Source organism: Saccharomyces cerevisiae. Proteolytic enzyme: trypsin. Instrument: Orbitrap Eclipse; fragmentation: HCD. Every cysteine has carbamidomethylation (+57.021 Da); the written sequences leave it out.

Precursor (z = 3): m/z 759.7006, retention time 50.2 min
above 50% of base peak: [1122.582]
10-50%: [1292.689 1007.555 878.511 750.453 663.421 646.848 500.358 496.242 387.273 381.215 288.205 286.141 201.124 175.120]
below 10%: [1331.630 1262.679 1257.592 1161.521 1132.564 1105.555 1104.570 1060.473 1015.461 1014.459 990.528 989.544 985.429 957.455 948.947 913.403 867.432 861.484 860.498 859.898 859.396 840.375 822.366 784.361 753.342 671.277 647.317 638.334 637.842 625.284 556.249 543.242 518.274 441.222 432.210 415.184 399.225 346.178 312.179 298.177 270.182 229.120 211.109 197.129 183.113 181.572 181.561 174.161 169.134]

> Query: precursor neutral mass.
A neutral mass of 2276.080 Da follows from (m/z − 1.00728) × 3.

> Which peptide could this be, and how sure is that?
ISYPVNGSQK[Acetyl]TFEIDDEHR
Conf.: confident

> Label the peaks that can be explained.
y1 +R at 175.12; y2 +H at 312.18; y3 +E at 441.22; y4 +D at 556.25; y5 +D at 671.28; y6 +I at 784.36; y7 +E at 913.40; y8 +F at 1060.47; y9 +T at 1161.52; y10 +K[Acetyl] at 1331.63; y14^2 at 859.40; y16^2 +PV at 957.46; b2 +IS at 201.12; y16-NH3^2 at 948.95; b2-H2O at 183.11; b3-H2O at 346.18; y14^2 iso1 at 859.90

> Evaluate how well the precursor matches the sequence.
Referenced to the computed m/z of 759.6976, the error is +4.0 ppm.

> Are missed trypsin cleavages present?
No.

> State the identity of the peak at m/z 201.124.
The peak at m/z 201.124 is assigned to b2, which represents the first 2 residues (IS), charge 1+.